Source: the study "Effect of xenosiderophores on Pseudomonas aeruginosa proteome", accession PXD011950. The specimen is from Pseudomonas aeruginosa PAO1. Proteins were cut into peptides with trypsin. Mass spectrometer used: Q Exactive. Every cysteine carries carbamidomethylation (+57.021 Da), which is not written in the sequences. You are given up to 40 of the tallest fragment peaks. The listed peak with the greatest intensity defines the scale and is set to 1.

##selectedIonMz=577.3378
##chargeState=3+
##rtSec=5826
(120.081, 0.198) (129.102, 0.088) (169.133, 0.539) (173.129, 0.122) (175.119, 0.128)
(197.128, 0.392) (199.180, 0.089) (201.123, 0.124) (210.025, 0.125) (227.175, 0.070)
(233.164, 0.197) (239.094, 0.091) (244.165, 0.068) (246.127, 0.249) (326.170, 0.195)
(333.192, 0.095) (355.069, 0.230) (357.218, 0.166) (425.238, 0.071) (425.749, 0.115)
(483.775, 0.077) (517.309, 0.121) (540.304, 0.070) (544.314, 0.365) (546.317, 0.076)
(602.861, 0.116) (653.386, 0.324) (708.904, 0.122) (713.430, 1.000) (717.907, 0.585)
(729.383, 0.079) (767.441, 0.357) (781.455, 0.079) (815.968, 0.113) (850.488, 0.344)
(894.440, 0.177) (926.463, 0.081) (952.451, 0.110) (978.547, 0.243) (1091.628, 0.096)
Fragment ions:
y6: 713.430
y12²⁺: 717.907
a2: 169.133
b2: 197.128
y14³⁺: 544.314
y13²⁺: 767.441
y7: 850.488
y11²⁺: 653.386
y8: 978.547
internal-PVE: 326.170
y6²⁺: 357.218
y1: 175.119
internal-VT: 201.123
y12-H2O²⁺: 708.904
internal-VT-CO: 173.129
y4: 517.309
y10²⁺: 602.861
y7²⁺: 425.749
y14²⁺: 815.968
y9: 1091.628
internal-LI-CO: 199.180
y9²⁺: 546.317
b4: 425.238
internal-PVETL: 540.304
internal-LI: 227.175
First choice: VPVETLIQHPVTQLR (99%)
Mods: none
Calculated monoisotopic mass: 1728.9887 Da
Mass error: +1.7 ppm
Explained intensity: 75%
Bonds covered: 11 of 14
Species: Pseudomonas aeruginosa
Observed mass: 1728.992 Da
Residues the ladder does not order: P10-V11, T12-L14